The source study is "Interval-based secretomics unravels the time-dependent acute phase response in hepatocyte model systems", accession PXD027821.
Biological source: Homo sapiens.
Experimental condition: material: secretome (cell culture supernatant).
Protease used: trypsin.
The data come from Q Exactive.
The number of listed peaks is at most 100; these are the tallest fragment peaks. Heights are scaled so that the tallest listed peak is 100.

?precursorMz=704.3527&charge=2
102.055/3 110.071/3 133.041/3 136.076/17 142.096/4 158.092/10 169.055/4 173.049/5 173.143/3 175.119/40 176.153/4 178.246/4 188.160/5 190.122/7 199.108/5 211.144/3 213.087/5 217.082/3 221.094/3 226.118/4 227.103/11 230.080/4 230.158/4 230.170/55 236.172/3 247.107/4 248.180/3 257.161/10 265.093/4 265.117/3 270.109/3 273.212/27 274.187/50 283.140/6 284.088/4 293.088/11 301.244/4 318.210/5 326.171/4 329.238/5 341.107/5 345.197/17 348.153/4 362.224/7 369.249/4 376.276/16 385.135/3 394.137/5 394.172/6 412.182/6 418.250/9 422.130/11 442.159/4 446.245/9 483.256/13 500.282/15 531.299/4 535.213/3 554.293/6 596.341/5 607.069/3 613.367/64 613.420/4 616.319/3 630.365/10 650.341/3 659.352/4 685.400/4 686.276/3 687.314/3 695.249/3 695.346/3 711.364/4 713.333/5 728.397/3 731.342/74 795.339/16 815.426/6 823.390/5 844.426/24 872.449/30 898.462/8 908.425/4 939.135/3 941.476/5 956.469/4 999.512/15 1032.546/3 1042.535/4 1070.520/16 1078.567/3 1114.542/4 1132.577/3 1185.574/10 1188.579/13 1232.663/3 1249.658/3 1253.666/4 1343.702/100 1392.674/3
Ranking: {"(+229.16)-DTM(+15.99)SDLPEVR": "very high, 99%"}
PTMs: a TMT 6/10/11-plex tag on the N-terminus and oxidation on M3; Formula: C55[13C]4H99N14[15N]O22S; Calculated monoisotopic mass: 1406.6914 Da; Precursor error: -0.4 ppm; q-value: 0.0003; Measured neutral mass: 1406.691 Da; Residues the ladder does not order: P7-E8
Interpreted peaks: 175.119: y1 | 274.187: y2 | 500.282: y4 | 613.367: y5 | 728.397: y6 | 815.426: y7 | 345.197: b1 | 446.245: b2 | 795.339: b5 | 908.425: b6 | 158.092: y1-NH3 | 257.161: y2-NH3 | 483.256: y4-NH3 | 596.341: y5-NH3 | 711.364: y6-NH3 | 898.462: y8-CH4SO | 999.512: y9-CH4SO | 731.342: b5-CH4SO | 844.426: b6-CH4SO | 941.476: b7-CH4SO | 1070.520: b8-CH4SO | 418.250: a2 | 695.346: p-H2O^2 | 326.171: int. DLP | 102.055: immonium E | 230.170: tag ion